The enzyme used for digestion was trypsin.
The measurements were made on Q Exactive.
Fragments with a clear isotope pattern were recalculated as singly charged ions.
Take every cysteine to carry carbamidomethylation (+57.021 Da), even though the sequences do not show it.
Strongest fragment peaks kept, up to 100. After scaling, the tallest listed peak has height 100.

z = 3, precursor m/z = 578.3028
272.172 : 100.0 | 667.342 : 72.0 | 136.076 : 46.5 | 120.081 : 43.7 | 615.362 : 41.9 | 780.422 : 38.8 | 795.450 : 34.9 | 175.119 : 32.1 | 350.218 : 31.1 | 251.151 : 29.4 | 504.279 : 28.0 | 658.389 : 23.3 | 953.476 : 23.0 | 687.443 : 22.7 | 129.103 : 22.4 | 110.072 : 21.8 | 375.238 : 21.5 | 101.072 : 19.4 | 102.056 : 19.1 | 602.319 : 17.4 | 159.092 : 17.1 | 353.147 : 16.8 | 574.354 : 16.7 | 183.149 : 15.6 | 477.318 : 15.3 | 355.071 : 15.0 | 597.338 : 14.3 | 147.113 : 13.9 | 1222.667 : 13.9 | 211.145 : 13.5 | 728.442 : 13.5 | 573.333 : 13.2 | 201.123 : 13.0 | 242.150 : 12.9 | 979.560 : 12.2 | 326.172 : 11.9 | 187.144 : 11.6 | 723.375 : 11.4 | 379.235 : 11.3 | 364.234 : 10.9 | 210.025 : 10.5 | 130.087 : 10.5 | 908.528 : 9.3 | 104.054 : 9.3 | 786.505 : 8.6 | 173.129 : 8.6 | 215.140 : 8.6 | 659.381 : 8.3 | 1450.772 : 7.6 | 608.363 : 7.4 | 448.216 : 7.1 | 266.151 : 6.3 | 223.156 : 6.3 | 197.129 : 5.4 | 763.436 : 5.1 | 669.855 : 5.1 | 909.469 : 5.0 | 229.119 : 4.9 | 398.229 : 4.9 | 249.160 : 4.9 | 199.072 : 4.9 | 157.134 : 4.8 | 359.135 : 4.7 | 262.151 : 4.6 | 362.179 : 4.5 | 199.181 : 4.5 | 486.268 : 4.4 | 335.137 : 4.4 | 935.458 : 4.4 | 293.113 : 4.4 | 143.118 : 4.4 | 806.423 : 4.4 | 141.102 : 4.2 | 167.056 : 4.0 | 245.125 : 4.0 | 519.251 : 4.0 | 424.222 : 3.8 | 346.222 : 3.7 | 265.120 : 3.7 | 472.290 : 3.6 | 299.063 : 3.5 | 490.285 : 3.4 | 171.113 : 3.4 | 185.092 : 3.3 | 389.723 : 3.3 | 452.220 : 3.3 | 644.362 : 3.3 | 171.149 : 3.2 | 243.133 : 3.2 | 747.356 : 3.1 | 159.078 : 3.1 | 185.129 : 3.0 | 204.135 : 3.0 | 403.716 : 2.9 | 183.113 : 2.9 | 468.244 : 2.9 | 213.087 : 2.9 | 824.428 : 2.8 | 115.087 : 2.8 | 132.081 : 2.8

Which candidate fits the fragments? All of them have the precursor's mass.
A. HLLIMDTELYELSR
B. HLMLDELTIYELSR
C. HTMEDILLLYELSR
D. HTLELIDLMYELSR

Answer: A
b and y ions matched to peaks: 13 for A, 8 for B, 7 for C and 5 for D.

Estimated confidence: 99%
Fragment annotation:
  102.056 Imm-E
  104.054 Imm-M
  110.072 Imm-H
  136.076 Imm-Y
  175.119 y1
  223.156 a2
  245.125 y2-NH3
  251.151 b2
  262.151 y2
  346.222 b3-H2O
  364.234 b3
  375.238 y3
  403.716 b7-H2O++
  477.318 b4
  486.268 y4-H2O
  504.279 y4
  608.363 b5
  667.342 y5
  780.422 y6
  806.423 b7-H2O
  824.428 b7
  909.469 y7
  935.458 b8-H2O
  953.476 b8